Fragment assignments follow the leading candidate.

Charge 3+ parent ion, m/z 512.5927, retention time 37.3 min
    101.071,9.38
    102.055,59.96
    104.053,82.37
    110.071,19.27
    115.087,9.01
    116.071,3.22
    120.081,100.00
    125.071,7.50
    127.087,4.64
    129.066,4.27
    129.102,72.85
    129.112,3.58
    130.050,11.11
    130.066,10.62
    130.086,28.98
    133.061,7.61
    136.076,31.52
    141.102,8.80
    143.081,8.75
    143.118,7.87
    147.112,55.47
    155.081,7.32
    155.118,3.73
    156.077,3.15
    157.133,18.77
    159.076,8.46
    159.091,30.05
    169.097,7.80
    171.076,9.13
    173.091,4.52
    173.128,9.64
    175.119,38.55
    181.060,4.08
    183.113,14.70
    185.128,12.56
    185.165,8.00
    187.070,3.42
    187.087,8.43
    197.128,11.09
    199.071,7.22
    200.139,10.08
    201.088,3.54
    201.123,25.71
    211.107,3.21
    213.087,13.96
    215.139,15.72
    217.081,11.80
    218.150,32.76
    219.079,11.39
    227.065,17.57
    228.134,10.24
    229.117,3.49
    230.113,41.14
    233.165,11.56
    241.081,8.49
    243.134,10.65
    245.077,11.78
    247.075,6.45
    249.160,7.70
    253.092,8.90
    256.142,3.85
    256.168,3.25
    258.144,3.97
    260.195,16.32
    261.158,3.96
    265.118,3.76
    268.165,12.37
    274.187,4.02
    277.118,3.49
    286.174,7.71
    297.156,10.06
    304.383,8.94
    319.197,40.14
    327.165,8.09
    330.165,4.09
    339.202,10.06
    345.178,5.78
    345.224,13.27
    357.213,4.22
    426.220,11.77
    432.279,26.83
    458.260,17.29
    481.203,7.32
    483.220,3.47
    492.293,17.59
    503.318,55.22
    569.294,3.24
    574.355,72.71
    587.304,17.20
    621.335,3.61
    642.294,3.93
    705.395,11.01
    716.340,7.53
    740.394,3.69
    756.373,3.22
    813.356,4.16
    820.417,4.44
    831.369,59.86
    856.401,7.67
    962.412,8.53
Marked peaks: 102.055 imm(E); 104.053 imm(M); 129.102 y1-H2O+; 130.086 y1-NH3+; 147.112 y1+; 173.091 b3++; 200.139 y2-H2O+; 201.123 y2-NH3+; 218.150 y2+; 268.165 internal ALT-H2O; 286.174 internal ALT; 319.197 y3+; 327.165 b3-H2O+; 330.165 internal SEL; 345.178 b3+; 357.213 internal AALT; 432.279 y4+; 458.260 b4+; 503.318 y5+; 569.294 b5-H2O+; 574.355 y6+; 587.304 b5+; 705.395 y7+; 716.340 b6+; 813.356 b7-H2O+; 820.417 y8+; 831.369 b7+; 962.412 b8+
Sequence: KSELEEDMAALTAK - near certain, 99%
Mods: none; Precursor mass error: +0.9 ppm; Matched intensity: 48%; Bonds covered: 11 of 13; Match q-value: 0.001; Residues the ladder does not order: K1-E3

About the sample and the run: Material from Prorocentrum donghaiense was analysed. Recorded for this sample: material: cells (field phytoplankton); setting: coastal sea, dinoflagellate bloom area; extract: tryptic peptides, high-pH reversed-phase fraction. Proteolysis was carried out with trypsin. Acquisition: HCD on Q Exactive HF.